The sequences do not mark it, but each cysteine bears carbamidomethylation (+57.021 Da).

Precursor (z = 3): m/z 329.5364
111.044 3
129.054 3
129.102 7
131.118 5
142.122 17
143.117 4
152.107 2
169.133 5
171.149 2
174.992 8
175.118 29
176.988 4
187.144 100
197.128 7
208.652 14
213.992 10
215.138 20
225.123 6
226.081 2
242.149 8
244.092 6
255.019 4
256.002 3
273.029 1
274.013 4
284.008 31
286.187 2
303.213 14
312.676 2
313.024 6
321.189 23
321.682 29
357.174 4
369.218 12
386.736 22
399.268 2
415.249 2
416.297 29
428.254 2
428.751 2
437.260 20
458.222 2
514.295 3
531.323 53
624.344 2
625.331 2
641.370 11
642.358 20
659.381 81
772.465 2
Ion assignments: 175.12 y1, 187.14 a2, 197.13 b2-H2O, 208.65 y3 2+, 215.14 b2, 242.15 internal LQ, 244.09 internal QD, 286.19 y2-NH3, 303.21 y2, 321.19 y5-H2O 2+, 321.68 y5-NH3 2+, 357.17 internal LQD, 386.74 y6 2+, 399.27 y3-NH3, 416.30 y3, 428.25 y7-H2O 2+, 428.75 y7-NH3 2+, 437.26 y7 2+, 458.22 internal TLQD, 514.30 y4-NH3, 531.32 y4, 641.37 y5-H2O, 642.36 y5-NH3, 659.38 y5, 772.47 y6
Best match: ITLQDLKR (99%)
PTMs: none; Formula: C43H79N13O13; Theoretical neutral mass: 985.5920 Da; Precursor error: -4.7 ppm; Matched intensity: 77%; From protein: Serine/threonine-protein phosphatase 2A regulatory subunit B'' subunit beta (PPP2R3B, Q9Y5P8); Taxon: Homo sapiens; Observed mass: 985.587 Da

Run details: organism=Homo sapiens. Digest: trypsin. Method used for fragmentation: HCD.